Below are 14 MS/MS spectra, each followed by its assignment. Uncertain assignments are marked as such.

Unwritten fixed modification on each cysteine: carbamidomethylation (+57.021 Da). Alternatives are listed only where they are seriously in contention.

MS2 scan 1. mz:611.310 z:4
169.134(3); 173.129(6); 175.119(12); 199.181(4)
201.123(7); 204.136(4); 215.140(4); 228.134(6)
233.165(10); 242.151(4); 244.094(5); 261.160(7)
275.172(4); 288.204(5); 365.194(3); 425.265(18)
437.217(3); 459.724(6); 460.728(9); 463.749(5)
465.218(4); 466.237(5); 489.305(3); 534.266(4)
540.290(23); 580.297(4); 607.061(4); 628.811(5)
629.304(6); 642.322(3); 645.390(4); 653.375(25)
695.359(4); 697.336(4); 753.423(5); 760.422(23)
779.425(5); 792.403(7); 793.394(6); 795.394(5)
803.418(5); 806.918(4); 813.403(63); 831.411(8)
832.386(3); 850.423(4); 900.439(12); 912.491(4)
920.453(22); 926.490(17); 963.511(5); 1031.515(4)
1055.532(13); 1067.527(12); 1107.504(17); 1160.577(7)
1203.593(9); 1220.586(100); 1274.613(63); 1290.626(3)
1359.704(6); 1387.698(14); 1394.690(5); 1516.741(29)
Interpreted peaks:
| m/z | ion |
|---|---|
| 175.119 | y1 |
| 288.204 | y2 |
| 425.265 | y3 |
| 540.290 | y4 |
| 653.375 | y5 |
| 813.403 | y6 |
| 926.490 | y7 |
| 463.749 | y7^2 |
| 1055.532 | y8 |
| 642.322 | y10^2 |
| 228.134 | b3 |
| 365.194 | b4 |
| 466.237 | b5 |
| 831.411 | b8 |
| 459.724 | b9^2 |
| 580.297 | b11^2 |
| 1274.613 | b12 |
| 1387.698 | b13 |
| 1516.741 | b14 |
| 795.394 | y6-H2O |
| 900.439 | b9-H2O |
| 628.811 | b12-H2O^2 |
| 803.418 | a8 |
| 1359.704 | a13 |
| 173.129 | internal-SL-CO |
| 201.123 | internal-SL |
| 215.140 | internal-TL |
| 242.151 | internal-LQ |
| 244.094 | internal-QD |
Interpretation: AGVHTLDHSLQDIEICLDHIR, near certain, 99%
Calculated mass: 2441.2121 Da; Bonds covered: 15 of 20; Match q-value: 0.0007; Protein: Tumor necrosis factor receptor type 1-associated DEATH domain protein (tradd, Q9I9N5); Protein's organism: Danio rerio

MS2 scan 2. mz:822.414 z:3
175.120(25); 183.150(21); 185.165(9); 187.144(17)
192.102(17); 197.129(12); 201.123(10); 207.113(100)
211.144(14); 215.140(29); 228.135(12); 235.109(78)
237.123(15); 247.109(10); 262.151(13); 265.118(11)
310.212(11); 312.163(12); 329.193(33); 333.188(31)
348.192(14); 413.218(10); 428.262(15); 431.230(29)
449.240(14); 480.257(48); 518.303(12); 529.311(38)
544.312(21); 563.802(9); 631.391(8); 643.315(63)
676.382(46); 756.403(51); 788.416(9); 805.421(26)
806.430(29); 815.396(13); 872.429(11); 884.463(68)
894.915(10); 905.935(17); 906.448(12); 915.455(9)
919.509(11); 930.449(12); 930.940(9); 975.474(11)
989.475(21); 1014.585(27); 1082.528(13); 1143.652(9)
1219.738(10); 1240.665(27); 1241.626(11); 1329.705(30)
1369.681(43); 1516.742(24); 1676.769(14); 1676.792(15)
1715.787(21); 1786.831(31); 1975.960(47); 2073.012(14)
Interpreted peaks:
| m/z | ion |
|---|---|
| 175.120 | y1 |
| 262.151 | y2 |
| 449.240 | b4 |
| 930.940 | b17^2 |
| 2073.012 | b19 |
| 884.463 | y16-H2O^2 |
| 431.230 | b4-H2O |
Interpretation: FTLSACLDSLM(+15.99)VLANAHLVMSR, toss-up, 40% / FTLSACLDSLMVLANAHLVM(+15.99)SR, long shot, 15% / LGWSRDLQRSNNNELNSAFSR via the M+1 peak, long shot, 5%

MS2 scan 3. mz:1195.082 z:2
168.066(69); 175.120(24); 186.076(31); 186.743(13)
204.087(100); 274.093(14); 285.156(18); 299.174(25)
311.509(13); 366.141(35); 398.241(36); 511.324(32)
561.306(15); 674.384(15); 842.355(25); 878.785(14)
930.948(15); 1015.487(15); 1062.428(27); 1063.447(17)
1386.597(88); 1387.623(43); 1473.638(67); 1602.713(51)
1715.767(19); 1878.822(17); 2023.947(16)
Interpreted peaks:
| m/z | ion |
|---|---|
| 842.355 | y7 |
| 1062.428 | y9 |
| 1386.597 | y13 |
| 1473.638 | y14 |
| 1602.713 | y15 |
| 1715.767 | y16 |
| 1878.822 | y17 |
| 299.174 | b3 |
| 398.241 | b4 |
| 511.324 | b5 |
| 674.384 | b6 |
| 285.156 | internal-ANV |
Interpretation: IANVLYIESPAGVGYSYSDDQK, very likely, 90%
Calculated mass: 2388.1485 Da; Bonds covered: 9 of 21; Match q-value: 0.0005; Protein: Carboxypeptidase (si:ch211-122f10.4, F1QYP6); Protein's organism: Danio rerio

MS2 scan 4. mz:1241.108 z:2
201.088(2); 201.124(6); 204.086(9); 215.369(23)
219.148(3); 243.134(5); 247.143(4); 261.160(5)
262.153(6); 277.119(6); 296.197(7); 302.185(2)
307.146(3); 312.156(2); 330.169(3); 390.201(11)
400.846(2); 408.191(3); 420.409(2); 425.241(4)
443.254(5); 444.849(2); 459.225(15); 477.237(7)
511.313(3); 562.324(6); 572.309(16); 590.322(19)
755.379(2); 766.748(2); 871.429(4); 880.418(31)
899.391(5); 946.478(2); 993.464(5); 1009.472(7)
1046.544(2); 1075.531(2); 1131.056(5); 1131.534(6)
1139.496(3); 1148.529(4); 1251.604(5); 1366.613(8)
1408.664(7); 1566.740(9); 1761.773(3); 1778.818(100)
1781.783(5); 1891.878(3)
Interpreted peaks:
| m/z | ion |
|---|---|
| 307.146 | y2 |
| 408.191 | y3 |
| 880.418 | y7 |
| 1009.472 | y8 |
| 1251.604 | y10 |
| 1366.613 | y11 |
| 1566.740 | y13 |
| 1778.818 | y15 |
| 1891.878 | y16 |
| 201.124 | b2 |
| 443.254 | b4 |
| 590.322 | b5 |
| 1761.773 | y15-NH3 |
| 296.197 | b3-H2O |
| 425.241 | b4-H2O |
| 572.309 | b5-H2O |
| 562.324 | a5 |
| 243.134 | internal-LE |
| 261.160 | internal-FI |
| 277.119 | internal-EF |
| 312.156 | internal-SLE-H2O |
| 330.169 | internal-SLE |
| 390.201 | internal-LEF |
| 477.237 | internal-SLEF |
Interpretation: LSLEFIPDTVDLEEPFDITCK, near certain, 99%
Calculated mass: 2480.2033 Da; Bonds covered: 11 of 20; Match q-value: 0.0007; Protein: Trafficking protein particle complex subunit 13 (trappc13, Q6PBY7); Protein's organism: Danio rerio

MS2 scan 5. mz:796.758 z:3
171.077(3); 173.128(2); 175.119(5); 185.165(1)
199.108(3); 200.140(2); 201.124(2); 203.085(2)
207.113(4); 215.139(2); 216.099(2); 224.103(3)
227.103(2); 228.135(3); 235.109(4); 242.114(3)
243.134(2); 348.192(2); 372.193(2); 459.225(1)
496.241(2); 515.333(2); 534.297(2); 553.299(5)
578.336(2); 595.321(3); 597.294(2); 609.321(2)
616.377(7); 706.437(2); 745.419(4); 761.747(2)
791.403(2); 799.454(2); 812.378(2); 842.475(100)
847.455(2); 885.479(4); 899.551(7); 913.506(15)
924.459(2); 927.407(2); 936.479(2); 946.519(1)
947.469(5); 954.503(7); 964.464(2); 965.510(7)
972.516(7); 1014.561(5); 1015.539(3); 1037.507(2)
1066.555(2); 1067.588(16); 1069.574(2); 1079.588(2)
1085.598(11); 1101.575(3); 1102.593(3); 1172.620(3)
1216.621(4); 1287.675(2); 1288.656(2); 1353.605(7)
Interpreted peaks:
| m/z | ion |
|---|---|
| 175.119 | y1 |
| 515.333 | y4 |
| 616.377 | y5 |
| 745.419 | y6 |
| 842.475 | y7 |
| 913.506 | y8 |
| 1014.561 | y9 |
| 1101.575 | y10 |
| 1172.620 | y11 |
| 235.109 | b2 |
| 348.192 | b3 |
| 885.479 | b8 |
| 972.516 | b9 |
| 1085.598 | b10 |
| 1216.621 | b11 |
| 1287.675 | b12 |
| 954.503 | b9-H2O |
| 1067.588 | b10-H2O |
| 534.297 | b10-H2O^2 |
| 207.113 | a2 |
| 173.128 | internal-IS-CO |
| 199.108 | internal-PE-CO |
| 200.140 | internal-LN-CO |
| 201.124 | internal-IS |
| 203.085 | internal-MA |
| 215.139 | internal-TL |
| 227.103 | internal-PE |
| 228.135 | internal-LN |
Interpretation: SFIISHISSIMASTAPETLNLR, near certain, 99%
Calculated mass: 2387.2519 Da; Bonds covered: 14 of 21; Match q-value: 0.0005; Protein: Apolipoprotein B-100 (apobb.2, A0A8M1RMK1); Protein's organism: Danio rerio

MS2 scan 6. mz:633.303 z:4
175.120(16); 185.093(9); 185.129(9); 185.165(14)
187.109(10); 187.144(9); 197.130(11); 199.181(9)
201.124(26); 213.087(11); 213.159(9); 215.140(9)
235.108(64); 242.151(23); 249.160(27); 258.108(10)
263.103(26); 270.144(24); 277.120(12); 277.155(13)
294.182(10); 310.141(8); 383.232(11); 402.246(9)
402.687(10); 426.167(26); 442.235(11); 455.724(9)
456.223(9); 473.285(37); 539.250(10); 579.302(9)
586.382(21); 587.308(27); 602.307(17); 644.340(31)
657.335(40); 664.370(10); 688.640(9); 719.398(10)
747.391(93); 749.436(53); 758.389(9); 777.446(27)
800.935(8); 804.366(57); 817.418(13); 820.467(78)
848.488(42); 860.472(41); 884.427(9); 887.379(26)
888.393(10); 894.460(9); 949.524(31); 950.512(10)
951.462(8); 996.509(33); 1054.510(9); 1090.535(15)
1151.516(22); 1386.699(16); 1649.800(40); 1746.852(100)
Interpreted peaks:
| m/z | ion |
|---|---|
| 442.235 | y4 |
| 579.302 | y5 |
| 747.391 | y7 |
| 860.472 | y8 |
| 1090.535 | y10 |
| 602.307 | y11^2 |
| 1649.800 | y15 |
| 1746.852 | y16 |
| 263.103 | b2 |
| 426.167 | b3 |
| 539.250 | b4 |
| 201.124 | y2-NH3 |
| 235.108 | a2 |
| 310.141 | internal-PPD |
Interpretation: DFYLASSPPDSFLDDLPAHHSAK, near certain, 99%
Calculated mass: 2529.1812 Da; Bonds covered: 11 of 22; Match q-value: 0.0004; Protein: 5'-AMP-activated protein kinase catalytic subunit alpha-1 (prkaa1, A5WUM0); Protein's organism: Danio rerio

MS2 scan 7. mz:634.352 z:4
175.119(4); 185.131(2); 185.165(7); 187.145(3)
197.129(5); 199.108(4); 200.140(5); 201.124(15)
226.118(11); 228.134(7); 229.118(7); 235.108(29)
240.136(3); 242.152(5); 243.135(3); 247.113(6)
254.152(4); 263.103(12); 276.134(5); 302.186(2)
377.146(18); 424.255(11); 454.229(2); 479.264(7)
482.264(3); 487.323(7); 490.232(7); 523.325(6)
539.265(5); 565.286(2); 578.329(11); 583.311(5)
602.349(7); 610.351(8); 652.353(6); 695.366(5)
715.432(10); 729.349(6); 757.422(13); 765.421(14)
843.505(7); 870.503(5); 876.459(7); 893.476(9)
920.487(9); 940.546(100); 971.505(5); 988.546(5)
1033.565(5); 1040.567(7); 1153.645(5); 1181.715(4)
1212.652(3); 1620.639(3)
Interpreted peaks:
| m/z | ion |
|---|---|
| 487.323 | y4 |
| 602.349 | y5 |
| 715.432 | y6 |
| 843.505 | y7 |
| 940.546 | y8 |
| 1153.645 | y10 |
| 263.103 | b2 |
| 377.146 | b3 |
| 490.232 | b4 |
| 729.349 | b7 |
| 235.108 | a2 |
| 197.129 | internal-PV |
| 199.108 | internal-TP |
| 200.140 | internal-NL-CO |
| 201.124 | internal-LD-CO |
| 226.118 | internal-PQ |
| 228.134 | internal-NL |
| 229.118 | internal-LD |
| 240.136 | internal-PAA |
| 242.152 | internal-QL |
| 243.135 | internal-LE |
| 424.255 | internal-PVLN |
| 454.229 | internal-PQLD |
| 482.264 | internal-PAALE |
| 523.325 | internal-PVLNV |
| 583.311 | internal-PAALET |
Interpretation: DFNLPAALETPVLNVPQLDLQVK, very likely, 90%
Calculated mass: 2533.3792 Da; Bonds covered: 10 of 22; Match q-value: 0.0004; Protein: Apolipoprotein Bb, tandem duplicate 1 isoform X1 (apobb.1, A0A8M2B7H0); Protein's organism: Danio rerio

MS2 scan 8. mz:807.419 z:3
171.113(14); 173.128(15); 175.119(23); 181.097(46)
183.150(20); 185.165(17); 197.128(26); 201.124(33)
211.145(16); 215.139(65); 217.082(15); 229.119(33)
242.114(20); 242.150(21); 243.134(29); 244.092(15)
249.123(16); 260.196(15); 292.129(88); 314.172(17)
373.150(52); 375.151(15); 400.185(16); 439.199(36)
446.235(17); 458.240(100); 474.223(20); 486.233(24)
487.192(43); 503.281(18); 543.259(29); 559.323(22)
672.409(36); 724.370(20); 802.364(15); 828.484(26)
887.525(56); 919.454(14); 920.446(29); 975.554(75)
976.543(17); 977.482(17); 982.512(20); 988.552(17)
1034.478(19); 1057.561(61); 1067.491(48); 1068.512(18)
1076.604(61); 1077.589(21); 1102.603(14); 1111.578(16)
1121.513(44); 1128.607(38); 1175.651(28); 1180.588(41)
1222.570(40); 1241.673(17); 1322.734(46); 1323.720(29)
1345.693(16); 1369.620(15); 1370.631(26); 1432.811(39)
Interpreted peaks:
| m/z | ion |
|---|---|
| 503.281 | y4 |
| 887.525 | y8 |
| 988.552 | y9 |
| 1102.603 | y10 |
| 1345.693 | y12 |
| 375.151 | b4 |
| 474.223 | b5 |
| 919.454 | b9 |
Interpretation: SASEVLANFGVNENTGLTLEQVK, very likely, 90%
Calculated mass: 2419.2231 Da; Bonds covered: 8 of 22; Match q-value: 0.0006; Protein: Calcium-transporting ATPase (atp2a3, A0A2R8QJH4); Protein's organism: Danio rerio

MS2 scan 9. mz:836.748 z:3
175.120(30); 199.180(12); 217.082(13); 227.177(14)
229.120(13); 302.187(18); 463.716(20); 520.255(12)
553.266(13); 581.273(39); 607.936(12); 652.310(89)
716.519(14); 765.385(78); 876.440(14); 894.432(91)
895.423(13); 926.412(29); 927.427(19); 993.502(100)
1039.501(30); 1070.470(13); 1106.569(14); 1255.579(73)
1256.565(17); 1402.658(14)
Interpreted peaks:
| m/z | ion |
|---|---|
| 175.120 | y1 |
| 581.273 | y4 |
| 652.310 | y5 |
| 765.385 | y6 |
| 894.432 | y7 |
| 993.502 | y8 |
| 1106.569 | y9 |
| 926.412 | b9 |
| 1039.501 | b10 |
| 1255.579 | b12 |
| 1402.658 | b13 |
| 876.440 | y15-NH3^2 |
| 217.082 | internal-ES |
| 229.120 | internal-VE |
Interpretation: APQESLNEGITDFLVELANYER, very likely, 90%
Calculated mass: 2507.2180 Da; Bonds covered: 10 of 21; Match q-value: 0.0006; Protein: DNA polymerase beta (polb, Q6DRD3); Protein's organism: Danio rerio

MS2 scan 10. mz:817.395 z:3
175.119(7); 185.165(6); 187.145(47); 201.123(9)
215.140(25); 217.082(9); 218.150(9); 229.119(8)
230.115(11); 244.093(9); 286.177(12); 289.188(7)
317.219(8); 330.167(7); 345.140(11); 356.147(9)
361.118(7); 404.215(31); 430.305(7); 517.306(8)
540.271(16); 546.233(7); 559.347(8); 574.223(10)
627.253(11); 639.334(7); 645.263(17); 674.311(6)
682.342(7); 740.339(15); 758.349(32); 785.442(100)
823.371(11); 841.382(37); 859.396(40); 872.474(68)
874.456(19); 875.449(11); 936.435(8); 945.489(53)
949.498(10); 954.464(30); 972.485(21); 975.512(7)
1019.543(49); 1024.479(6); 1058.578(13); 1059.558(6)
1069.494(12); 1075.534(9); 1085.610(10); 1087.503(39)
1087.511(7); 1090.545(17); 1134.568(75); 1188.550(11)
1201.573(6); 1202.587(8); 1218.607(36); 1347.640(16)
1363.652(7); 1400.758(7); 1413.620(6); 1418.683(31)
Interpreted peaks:
| m/z | ion |
|---|---|
| 317.219 | y3 |
| 430.305 | y4 |
| 559.347 | y5 |
| 785.442 | y7 |
| 872.474 | y8 |
| 1019.543 | y9 |
| 1134.568 | y10 |
| 682.342 | y12^2 |
| 574.223 | b5 |
| 645.263 | b6 |
| 758.349 | b7 |
| 859.396 | b8 |
| 972.485 | b9 |
| 1087.503 | b10 |
| 1188.550 | b11 |
| 627.253 | b6-H2O |
| 740.339 | b7-H2O |
| 841.382 | b8-H2O |
| 954.464 | b9-H2O |
| 1069.494 | b10-H2O |
| 1413.620 | b13-H2O |
| 546.233 | a5 |
| 187.145 | internal-LT-CO |
| 201.123 | internal-LD-CO |
| 215.140 | internal-LT |
| 217.082 | internal-DT |
| 229.119 | internal-LD |
| 230.115 | internal-TQ |
| 244.093 | internal-QD |
| 286.177 | internal-ALT |
| 330.167 | internal-TLD |
| 345.140 | internal-DTQ |
| 356.147 | internal-PEE |
| 540.271 | internal-PEELA |
| 639.334 | internal-PEELAV |
Interpretation: EGSHYALTLDTQDFSPEELAVK, near certain, 99%
Calculated mass: 2449.1649 Da; Bonds covered: 14 of 21; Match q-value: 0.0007

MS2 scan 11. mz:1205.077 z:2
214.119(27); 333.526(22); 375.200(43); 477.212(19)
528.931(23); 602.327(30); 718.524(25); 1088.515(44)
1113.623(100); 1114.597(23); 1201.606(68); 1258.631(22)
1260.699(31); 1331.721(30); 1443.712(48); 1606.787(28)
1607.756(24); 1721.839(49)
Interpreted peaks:
| m/z | ion |
|---|---|
| 375.200 | y3 |
| 602.327 | y5 |
| 1088.515 | y9 |
| 1201.606 | y10 |
| 1443.712 | y12 |
| 1606.787 | y13 |
| 1721.839 | y14 |
| 214.119 | b2 |
Interpretation: VNVM(+15.99)DLDYELLEELDNIAER, very likely, 90%
Calculated mass: 2408.1417 Da; Bonds covered: 8 of 19; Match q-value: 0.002; Protein: Uncharacterized protein col6a3 isoform X1 (col6a3, A0AC58GGD6); Protein's organism: Danio rerio

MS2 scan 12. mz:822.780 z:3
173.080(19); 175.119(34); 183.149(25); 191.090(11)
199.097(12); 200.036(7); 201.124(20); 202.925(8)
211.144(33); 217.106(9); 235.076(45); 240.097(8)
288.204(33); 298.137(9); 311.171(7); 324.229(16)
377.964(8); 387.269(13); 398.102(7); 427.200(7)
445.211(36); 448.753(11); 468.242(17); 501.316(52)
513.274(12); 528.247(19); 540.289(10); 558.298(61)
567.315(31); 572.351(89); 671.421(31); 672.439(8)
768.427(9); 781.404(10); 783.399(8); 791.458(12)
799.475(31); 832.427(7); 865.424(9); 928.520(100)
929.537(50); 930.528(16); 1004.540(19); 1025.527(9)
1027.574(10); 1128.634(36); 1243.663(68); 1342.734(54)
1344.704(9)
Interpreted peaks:
| m/z | ion |
|---|---|
| 175.119 | y1 |
| 288.204 | y2 |
| 387.269 | y3 |
| 501.316 | y4 |
| 572.351 | y5 |
| 671.421 | y6 |
| 799.475 | y7 |
| 928.520 | y8 |
| 1027.574 | y9 |
| 1128.634 | y10 |
| 1243.663 | y11 |
| 1342.734 | y12 |
| 235.076 | b2 |
| 445.211 | b4 |
| 558.298 | b5 |
| 768.427 | b7 |
| 1025.527 | b9 |
| 427.200 | b4-H2O |
| 540.289 | b5-H2O |
| 183.149 | internal-PI-CO |
| 201.124 | internal-TV |
| 211.144 | internal-PI |
| 324.229 | internal-PIL |
| 468.242 | internal-PIQE |
| 567.315 | internal-PIQEV |
Interpretation: SM(+15.99)PILPIQEVVDTVEQVANVIR, near certain, 99%
Calculated mass: 2465.3200 Da; Bonds covered: 17 of 21; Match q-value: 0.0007; Protein: Uncharacterized protein si:dkey-250d21.1 (si:dkey-250d21.1, A0A8M1RR96); Protein's organism: Danio rerio

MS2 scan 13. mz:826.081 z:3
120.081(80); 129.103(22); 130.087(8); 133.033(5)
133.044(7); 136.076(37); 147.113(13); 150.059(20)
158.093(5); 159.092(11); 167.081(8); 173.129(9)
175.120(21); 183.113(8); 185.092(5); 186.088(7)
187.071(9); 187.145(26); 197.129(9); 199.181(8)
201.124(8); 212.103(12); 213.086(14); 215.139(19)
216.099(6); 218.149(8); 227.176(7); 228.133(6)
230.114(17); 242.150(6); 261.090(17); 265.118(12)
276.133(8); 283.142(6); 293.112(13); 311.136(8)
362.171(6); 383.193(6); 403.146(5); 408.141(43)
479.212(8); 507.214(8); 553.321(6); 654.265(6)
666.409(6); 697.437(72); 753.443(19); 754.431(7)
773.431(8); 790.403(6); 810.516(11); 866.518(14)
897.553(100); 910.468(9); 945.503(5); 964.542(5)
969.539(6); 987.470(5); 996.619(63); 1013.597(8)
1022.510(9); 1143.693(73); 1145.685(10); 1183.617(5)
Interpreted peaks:
| m/z | ion |
|---|---|
| 175.120 | y1 |
| 553.321 | y4 |
| 666.409 | y5 |
| 753.443 | y6 |
| 866.518 | y7 |
| 1013.597 | y8 |
| 158.093 | y1-NH3 |
| 120.081 | F immonium |
Interpretation: MPNQISSLDFNDTFLSIQHLR, very likely, 90%
Calculated mass: 2475.2216 Da; Bonds covered: 6 of 20; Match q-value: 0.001; Protein: RNA helicase aquarius isoform X1 (aqr, A0AC58HMG0); Protein's organism: Danio rerio

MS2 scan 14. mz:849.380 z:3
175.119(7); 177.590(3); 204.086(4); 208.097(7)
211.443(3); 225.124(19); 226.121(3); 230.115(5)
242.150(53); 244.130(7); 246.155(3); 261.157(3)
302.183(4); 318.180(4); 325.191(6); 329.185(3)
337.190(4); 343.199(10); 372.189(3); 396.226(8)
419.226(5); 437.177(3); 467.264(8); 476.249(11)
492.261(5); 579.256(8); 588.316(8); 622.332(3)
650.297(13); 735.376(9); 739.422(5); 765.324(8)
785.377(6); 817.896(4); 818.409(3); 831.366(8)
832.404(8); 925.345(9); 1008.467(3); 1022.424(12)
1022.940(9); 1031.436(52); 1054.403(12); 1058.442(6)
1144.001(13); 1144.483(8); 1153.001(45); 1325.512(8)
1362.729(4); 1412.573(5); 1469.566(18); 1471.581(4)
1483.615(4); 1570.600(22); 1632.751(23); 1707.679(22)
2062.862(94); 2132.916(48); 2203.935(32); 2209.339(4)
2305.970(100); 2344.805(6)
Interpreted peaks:
| m/z | ion |
|---|---|
| 261.157 | y2 |
| 318.180 | y3 |
| 419.226 | y4 |
| 579.256 | y5 |
| 650.297 | y6 |
| 765.324 | y7 |
| 925.345 | y8 |
| 1054.403 | y9 |
| 1325.512 | y12 |
| 1469.566 | y14 |
| 1570.600 | y15 |
| 1707.679 | y16 |
| 1031.436 | y20^2 |
| 2132.916 | y21 |
| 2203.935 | y22 |
| 1153.001 | y23^2 |
| 242.150 | b2 |
| 343.199 | b3 |
| 244.130 | y2-NH3 |
| 1022.424 | y20-H2O^2 |
| 1022.940 | y20-NH3^2 |
| 1058.442 | y21-NH3^2 |
| 1144.001 | y23-H2O^2 |
| 1144.483 | y23-NH3^2 |
| 225.124 | b2-NH3 |
| 325.191 | b3-H2O |
| 396.226 | b4-H2O |
| 467.264 | b5-H2O |
| 230.115 | internal-QT |
| 372.189 | internal-QTAA |
| 492.261 | internal-PASVH |
Interpretation: LQTAAPASVHTGSGDVECDACTGNK, near certain, 99%
Calculated mass: 2545.1173 Da; Bonds covered: 16 of 24; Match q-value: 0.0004

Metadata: The biological source of the sample is Danio rerio. Proteolysis was carried out with trypsin. MS used: Q Exactive HF. Where isotope peaks gave a fragment's charge, it was converted to its singly charged m/z.